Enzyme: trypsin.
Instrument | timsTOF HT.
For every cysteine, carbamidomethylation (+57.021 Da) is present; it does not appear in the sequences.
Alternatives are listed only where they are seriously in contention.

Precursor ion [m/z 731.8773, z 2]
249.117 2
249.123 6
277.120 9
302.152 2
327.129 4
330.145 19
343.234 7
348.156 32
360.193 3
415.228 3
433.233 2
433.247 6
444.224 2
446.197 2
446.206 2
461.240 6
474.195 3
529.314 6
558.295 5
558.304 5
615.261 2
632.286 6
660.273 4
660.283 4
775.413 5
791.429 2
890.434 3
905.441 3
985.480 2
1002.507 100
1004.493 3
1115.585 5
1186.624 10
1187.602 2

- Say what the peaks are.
  - y3, 343.234
- y4, 529.314
- y8, 1002.507
- y9, 1115.585
- y10, 1186.624
- b2, 277.120
- b3, 348.156
- b4, 461.240
- b5, 558.295
- y7-H2O 2+, 444.224
- y8-NH3, 985.480
- b3-H2O, 330.145
- a2, 249.123
- a4, 433.247
- internal-PDN, 327.129
- internal-PDNFW, 660.283

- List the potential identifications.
  EFALPDNFWPVK
How sure: 99%

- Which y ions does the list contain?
  y3, y4, y8, y9 and y10.

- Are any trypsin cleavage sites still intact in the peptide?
  Missed sites: 0.

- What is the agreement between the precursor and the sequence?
  With a calculated m/z of 731.8719, the error comes to +7.4 ppm.

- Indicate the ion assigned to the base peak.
  m/z 1002.507 is assigned as y8, that is, the last 8 residues (PDNFWPVK), charge 1+.